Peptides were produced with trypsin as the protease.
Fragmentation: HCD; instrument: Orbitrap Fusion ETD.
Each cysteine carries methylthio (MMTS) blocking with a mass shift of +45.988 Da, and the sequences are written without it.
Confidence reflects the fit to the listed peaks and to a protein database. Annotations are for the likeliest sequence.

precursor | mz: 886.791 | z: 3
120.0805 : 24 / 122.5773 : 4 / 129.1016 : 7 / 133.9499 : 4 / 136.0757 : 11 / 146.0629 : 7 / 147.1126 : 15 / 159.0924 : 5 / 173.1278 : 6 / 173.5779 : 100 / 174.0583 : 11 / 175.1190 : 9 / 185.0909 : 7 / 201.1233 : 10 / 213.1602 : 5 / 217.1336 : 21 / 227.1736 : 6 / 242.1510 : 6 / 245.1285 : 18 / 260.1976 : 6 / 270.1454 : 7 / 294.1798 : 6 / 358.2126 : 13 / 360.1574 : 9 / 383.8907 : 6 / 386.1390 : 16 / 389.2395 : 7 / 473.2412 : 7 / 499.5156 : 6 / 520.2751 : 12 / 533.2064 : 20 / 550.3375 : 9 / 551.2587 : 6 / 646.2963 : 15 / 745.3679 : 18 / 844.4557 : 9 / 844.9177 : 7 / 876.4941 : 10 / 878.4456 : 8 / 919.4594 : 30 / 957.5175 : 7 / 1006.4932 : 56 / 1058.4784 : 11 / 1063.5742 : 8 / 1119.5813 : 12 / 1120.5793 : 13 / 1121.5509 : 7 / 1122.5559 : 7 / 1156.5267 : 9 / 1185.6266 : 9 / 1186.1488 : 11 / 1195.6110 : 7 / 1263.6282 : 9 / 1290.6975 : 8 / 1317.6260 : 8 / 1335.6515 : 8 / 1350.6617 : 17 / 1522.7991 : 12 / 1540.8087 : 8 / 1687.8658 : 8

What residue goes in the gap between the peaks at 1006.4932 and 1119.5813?
That is a gap of 113.0881, so it matches leucine or isoleucine (L/I) (residue mass 113.0841).

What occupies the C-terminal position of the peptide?
Residue: lysine (K).

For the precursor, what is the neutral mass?
Taking the proton mass 1.00728 off the m/z and then multiplying by 3 gives 2657.351 Da.

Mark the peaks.
Imm-F at 120.0805 | y1-H2O at 129.1016 | a1 at 146.0629 | y1 at 147.1126 | int(SL-CO) at 173.1278 | b1 at 174.0583 | int(SL) at 201.1233 | int(LV) at 213.1602 | int(PF-CO) at 217.1336 | int(PF) at 245.1285 | y2 at 260.1976 | int(PFL) at 358.2126 | int(DPF) at 360.1574 | b3 at 386.1390 | y3 at 389.2395 | int(DPFL) at 473.2412 | y4 at 520.2751 | b4 at 533.2064 | b5 at 646.2963 | b6 at 745.3679 | y8 at 919.4594 | y18^2 at 957.5175 | y9 at 1006.4932 | y20^2 at 1063.5742 | y10 at 1119.5813 | y10 13C at 1120.5793 | y22^2 at 1185.6266 | b10 at 1195.6110 | y12 at 1263.6282 | b11-H2O at 1290.6975 | y13 at 1350.6617

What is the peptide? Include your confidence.
[Acetyl]-MDPFLVLLHSLSGSLSGNDLMELK
Est. probability: 99%

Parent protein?
FAS-associated death domain protein (Fadd, Q61160), residues 1 to 24.